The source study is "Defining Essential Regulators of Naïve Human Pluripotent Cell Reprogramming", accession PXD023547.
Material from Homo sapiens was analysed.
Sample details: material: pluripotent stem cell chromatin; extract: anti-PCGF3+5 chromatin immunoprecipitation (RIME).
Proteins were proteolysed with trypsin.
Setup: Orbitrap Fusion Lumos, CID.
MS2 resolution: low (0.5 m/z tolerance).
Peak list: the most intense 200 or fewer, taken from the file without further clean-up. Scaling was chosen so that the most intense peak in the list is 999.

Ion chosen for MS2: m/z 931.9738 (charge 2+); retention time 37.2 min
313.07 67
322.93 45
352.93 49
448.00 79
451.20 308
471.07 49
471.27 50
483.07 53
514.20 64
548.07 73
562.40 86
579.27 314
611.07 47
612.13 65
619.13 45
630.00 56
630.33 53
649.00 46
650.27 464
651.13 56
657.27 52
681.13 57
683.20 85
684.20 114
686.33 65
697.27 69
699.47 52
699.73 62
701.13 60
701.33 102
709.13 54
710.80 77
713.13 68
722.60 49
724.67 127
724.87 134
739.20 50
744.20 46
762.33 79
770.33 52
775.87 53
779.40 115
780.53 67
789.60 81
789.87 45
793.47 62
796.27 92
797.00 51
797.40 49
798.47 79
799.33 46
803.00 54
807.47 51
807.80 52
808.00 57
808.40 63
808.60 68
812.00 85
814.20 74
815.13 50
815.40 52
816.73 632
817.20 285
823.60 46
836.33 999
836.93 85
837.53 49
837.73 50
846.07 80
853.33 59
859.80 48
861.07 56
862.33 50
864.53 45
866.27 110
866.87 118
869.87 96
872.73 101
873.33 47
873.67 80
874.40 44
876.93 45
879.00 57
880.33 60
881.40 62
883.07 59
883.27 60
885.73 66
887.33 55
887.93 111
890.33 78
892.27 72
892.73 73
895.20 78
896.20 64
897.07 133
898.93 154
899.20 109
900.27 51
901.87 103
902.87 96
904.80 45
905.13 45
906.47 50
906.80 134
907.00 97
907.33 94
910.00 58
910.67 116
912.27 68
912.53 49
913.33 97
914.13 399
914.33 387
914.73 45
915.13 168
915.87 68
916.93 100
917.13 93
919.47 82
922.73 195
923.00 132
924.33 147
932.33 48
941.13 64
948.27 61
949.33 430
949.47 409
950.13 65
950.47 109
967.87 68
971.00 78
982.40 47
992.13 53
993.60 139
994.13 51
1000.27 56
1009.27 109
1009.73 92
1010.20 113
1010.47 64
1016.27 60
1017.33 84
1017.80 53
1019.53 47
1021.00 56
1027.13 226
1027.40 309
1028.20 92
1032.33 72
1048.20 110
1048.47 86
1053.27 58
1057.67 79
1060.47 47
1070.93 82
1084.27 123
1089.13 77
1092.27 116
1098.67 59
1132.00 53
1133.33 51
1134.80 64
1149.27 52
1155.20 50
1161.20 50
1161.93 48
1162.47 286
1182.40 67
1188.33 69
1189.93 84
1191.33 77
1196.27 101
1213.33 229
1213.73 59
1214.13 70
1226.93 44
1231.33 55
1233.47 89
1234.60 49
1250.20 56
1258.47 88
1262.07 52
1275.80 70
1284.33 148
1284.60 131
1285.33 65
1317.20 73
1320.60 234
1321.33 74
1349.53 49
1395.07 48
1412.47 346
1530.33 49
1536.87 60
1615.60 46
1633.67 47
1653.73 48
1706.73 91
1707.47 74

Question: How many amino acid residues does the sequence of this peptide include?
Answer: Its length is 15 residues.

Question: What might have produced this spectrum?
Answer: DDPSQSANVLGEAQK[+304.2071], 0.99

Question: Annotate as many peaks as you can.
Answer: y5 (836.33), y13(2+) (816.73), y3 (650.27), y6 (949.33), b9 (914.13), b14 (1412.47), y2 (579.27), b10 (1027.40), y1 (451.20), y8 (1162.47), y10 (1320.60), b12 (1213.33), prec-18(2+) (922.73), b13 (1284.33), y11(2+) (724.87), b11 (1084.27), y4 (779.40), b7-17 (684.20), b10-17 (1010.20), b10-18 (1009.27), b7 (701.33), b12-17 (1196.27), b10+i (1028.20), y9 (1233.47), y7 (1048.47), b7-18 (683.20), y4+i (780.53), b6-18 (612.13), b6 (630.00), y3+i (651.13), y9+i (1234.60)

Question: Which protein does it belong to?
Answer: Immunoglobulin G-binding protein A (spa, P38507, Staphylococcus aureus), residues 70 to 84.